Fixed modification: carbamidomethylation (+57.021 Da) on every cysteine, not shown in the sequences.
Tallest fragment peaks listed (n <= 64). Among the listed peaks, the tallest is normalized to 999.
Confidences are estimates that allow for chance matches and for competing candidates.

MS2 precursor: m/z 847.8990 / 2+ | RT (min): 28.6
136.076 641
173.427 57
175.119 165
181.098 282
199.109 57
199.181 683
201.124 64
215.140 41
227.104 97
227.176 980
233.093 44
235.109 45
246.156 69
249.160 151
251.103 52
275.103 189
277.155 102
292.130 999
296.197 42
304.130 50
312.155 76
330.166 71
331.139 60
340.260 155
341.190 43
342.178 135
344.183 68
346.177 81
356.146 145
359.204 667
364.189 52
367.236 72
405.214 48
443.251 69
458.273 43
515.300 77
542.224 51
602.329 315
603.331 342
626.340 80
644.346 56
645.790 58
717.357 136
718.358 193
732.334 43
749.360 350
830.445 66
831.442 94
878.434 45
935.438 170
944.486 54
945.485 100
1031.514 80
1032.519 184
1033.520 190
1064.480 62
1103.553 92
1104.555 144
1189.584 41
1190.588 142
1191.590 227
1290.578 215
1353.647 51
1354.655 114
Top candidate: YQIPEEWPYNEAR
Posterior probability: 0.99
Mass error: +5.8 ppm | Cleavages seen: 7 of 12 | Measured neutral mass: 1693.783 Da
Labelled peaks: 136.076 immonium Y; 175.119 y1; 246.156 y2; 275.103 b2-NH3; 292.130 b2; 356.146 internal PEE; 405.214 b3; 542.224 internal PEEW; 645.790 y10²⁺; 732.334 y6-NH3; 749.360 y6; 935.438 y7; 1064.480 y8; 1290.578 y10

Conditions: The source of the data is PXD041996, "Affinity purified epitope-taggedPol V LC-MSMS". The sample was prepared from Arabidopsis thaliana. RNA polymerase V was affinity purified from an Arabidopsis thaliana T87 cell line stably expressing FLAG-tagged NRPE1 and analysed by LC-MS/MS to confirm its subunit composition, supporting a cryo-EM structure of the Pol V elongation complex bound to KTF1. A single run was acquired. Anti-FLAG affinity purification of Pol V from T87 cells, anion exchange, filter-aided urea/IAA processing, trypsin digestion; C18 nanoLC 60 min gradient, Q Exactive data-dependent top 10 HCD. Sample conditions: strain: T87 cell line; material: cultured cells; genotype: stably expressing 3xFLAG-10xHis-NRPE1 and GFP; extract: anti-FLAG affinity purified Pol V complex; medium: JPL3 medium. Protein digestion was performed with trypsin. The peptide ions were fragmented by HCD; the mass spectrometer was Q Exactive.